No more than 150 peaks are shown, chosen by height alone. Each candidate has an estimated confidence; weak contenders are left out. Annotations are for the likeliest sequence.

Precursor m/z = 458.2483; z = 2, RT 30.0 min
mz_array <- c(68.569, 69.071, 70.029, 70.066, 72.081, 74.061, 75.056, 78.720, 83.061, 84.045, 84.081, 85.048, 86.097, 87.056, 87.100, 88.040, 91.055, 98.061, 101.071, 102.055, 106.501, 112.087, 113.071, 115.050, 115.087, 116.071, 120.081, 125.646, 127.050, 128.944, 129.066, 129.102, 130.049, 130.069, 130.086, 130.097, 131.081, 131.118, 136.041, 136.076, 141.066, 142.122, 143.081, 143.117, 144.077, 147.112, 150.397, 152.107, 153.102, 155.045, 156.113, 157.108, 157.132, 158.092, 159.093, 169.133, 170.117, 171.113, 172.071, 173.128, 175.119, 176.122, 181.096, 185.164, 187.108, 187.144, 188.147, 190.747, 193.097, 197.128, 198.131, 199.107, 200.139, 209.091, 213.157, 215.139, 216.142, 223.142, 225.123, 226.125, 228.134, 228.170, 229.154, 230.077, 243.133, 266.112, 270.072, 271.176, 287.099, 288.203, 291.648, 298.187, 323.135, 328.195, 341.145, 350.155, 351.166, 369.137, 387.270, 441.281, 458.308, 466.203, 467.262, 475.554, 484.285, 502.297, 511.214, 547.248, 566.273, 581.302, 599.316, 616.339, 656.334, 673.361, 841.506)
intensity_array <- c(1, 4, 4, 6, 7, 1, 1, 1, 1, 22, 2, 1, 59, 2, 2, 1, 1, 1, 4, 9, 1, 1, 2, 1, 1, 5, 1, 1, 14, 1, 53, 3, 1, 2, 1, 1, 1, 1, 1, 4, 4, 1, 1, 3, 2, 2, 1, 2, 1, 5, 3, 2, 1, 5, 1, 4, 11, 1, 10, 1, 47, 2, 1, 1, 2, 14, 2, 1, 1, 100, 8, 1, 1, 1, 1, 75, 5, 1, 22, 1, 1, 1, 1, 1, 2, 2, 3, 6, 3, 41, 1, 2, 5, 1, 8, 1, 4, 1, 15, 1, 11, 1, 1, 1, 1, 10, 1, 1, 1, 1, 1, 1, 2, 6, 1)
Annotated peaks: 175.119 y1 +R | 288.203 y2 +L | 387.270 y3 +V | 502.297 y4 +D | 616.339 y5 +N | 673.361 y6 +G | 243.133 b2 +EI | 157.108 y1-H2O | 158.092 y1-NH3 | 271.176 y2-NH3 | 484.285 y4-H2O | 599.316 y5-NH3 | 656.334 y6-NH3 | 225.123 b2-H2O | 511.214 b5-H2O | 102.055 a1 | 215.139 a2 | 143.117 internal-IG-CO | 144.077 internal-GN-CO | 171.113 internal-IG | 172.071 internal-GN | 185.164 internal-VL-CO | 213.157 internal-VL | 230.077 internal-ND | 287.099 internal-GND | 72.081 V immonium | 84.045 E-H2O immonium | 86.097 L/I immonium | 87.056 N immonium | 88.040 D immonium | 112.087 R-NH3 immonium | 85.048 E-H2O immonium isotope | 87.100 L/I immonium isotope | 176.122 y1 isotope | 216.142 a2 isotope | 226.125 b2-H2O isotope
Assignment: EIGNDVLR, 0.99
Elemental formula: C38H66N12O14
Theoretical neutral mass: 914.4821 Da
Precursor mass error: -0.1 ppm
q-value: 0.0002
Organism: Priestia megaterium
Neutral mass: 914.482 Da

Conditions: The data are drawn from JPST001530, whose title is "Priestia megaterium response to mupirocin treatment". The sample derives from Priestia megaterium NBRC 15308 = ATCC 14581. Sample details: strain: NBRC 15308 (ATCC 14581). Digestion enzyme: trypsin. Instrument = Q Exactive.